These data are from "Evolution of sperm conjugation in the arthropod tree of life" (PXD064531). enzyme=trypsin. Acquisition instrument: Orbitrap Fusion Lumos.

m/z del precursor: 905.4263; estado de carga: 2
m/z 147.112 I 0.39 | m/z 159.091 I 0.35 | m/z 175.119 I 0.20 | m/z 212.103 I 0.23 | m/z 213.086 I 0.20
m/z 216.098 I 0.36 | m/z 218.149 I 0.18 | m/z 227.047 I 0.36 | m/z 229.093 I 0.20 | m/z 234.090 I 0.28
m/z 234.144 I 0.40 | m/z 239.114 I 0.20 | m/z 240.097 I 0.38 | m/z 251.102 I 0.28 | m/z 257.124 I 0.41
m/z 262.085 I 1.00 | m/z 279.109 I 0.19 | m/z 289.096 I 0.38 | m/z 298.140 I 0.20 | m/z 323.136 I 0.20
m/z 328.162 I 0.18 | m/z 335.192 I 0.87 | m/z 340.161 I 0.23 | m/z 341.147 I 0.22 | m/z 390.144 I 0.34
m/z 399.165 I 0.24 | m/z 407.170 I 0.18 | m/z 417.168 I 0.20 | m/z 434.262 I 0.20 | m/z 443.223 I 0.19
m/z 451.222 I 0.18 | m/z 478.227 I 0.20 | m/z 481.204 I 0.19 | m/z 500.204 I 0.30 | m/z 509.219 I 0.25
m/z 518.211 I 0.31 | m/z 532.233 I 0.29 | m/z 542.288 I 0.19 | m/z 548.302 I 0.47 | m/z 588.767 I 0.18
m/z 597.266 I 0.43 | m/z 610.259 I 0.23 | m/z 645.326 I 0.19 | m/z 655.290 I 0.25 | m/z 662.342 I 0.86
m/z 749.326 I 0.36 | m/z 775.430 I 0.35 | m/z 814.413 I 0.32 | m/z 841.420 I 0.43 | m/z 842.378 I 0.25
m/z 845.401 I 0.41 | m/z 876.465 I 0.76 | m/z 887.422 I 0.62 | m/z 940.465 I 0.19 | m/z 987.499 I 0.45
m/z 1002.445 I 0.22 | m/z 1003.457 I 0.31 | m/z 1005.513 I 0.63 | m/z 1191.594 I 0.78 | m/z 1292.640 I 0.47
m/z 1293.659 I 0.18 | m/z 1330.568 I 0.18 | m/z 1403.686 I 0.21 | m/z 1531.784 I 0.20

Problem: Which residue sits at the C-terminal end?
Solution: The residue is lysine (K).

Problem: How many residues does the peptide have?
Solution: 15 residues long.

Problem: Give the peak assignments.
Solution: 147.112 -> y1+, 159.091 -> Imm-W, 229.093 -> internal NN, 234.090 -> a2+, 234.144 -> y2+, 257.124 -> internal QQ, 262.085 -> b2+, 289.096 -> internal C(cam)Q, 328.162 -> internal NNV, 335.192 -> y3+, 390.144 -> b3+, 434.262 -> y4+, 443.223 -> internal TLNN, 518.211 -> b4+, 548.302 -> y5+, 645.326 -> y6-NH3+, 662.342 -> y6+, 775.430 -> y7+, 876.465 -> y8+, 987.499 -> y9-H2O+, 1005.513 -> y9+, 1191.594 -> y10+, 1292.640 -> y11+, 1403.686 -> y12-NH3+

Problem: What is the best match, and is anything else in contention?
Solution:
1. TC(cam)QQTWETLNNVTSK (0.99)

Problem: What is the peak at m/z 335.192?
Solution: The ion y3+ gives the peak at m/z 335.192; it corresponds to the last 3 residues (TSK), charge 1+.

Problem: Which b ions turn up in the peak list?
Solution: b2, b3 and b4.